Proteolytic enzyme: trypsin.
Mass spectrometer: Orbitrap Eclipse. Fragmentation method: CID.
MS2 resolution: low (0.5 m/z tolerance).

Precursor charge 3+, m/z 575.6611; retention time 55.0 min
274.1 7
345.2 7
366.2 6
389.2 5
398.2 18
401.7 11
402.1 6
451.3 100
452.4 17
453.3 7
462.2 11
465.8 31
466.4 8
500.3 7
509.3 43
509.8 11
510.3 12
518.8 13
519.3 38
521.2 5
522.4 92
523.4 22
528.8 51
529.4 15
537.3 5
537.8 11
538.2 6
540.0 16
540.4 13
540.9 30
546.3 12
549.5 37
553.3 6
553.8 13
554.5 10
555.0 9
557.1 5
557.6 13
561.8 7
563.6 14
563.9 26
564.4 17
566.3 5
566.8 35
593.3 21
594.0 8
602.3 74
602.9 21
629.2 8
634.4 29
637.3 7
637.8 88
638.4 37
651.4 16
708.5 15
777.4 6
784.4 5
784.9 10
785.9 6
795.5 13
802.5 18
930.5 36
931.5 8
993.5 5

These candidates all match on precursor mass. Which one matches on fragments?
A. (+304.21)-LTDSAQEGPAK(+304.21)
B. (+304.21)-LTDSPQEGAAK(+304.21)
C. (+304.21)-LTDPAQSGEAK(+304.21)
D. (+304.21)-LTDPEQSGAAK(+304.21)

Candidate C.

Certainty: 0.99
Fragment assignments:
mz,ion
389.2,y5-H2O++
398.2,y5++
401.7,b5++
451.3,y1
452.4,y1 13C
462.2,y6++
465.8,b6++
500.3,b7-H2O++
509.3,b7++
519.3,b2
522.4,y2
523.4,y2 13C
528.8,b8-H2O++
537.3,y8-H2O++
546.3,y8++
593.3,b9-H2O++
602.3,b9++
634.4,b3
637.8,b10++
651.4,y3
708.5,y4
777.4,y5-H2O
784.4,b5-H2O
795.5,y5
802.5,b5
930.5,b6
931.5,b6 13C